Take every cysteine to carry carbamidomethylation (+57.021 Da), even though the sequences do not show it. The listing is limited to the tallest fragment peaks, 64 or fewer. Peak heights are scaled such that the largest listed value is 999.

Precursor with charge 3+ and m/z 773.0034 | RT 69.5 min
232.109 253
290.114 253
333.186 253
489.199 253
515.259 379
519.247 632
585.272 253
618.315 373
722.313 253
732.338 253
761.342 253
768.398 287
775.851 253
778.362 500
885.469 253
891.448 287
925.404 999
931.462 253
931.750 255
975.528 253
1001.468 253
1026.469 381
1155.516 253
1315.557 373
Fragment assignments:
| m/z | ion |
|---|---|
| 333.186 | y3 |
| 519.247 | y5 |
| 618.315 | y6 |
| 778.362 | y7 |
| 925.404 | y8 |
| 1026.469 | y9 |
| 1155.516 | y10 |
| 1315.557 | y11 |
| 585.272 | b6 |
| 732.338 | b7 |
| 931.462 | b9 |
Top candidate: GWAQAAFQAACETFCVGEDAK [0.90]
Elemental formula: C100H145N27O33S2 | Error: -2.4 ppm | Source protein: Nitric oxide synthase 3 (Nos3, P70313) | Neutral mass: 2315.988 Da

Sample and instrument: The material is from Mus musculus. Sample conditions: time: adult. Enzymatic digestion was performed using trypsin. Spectra from TripleTOF 5600.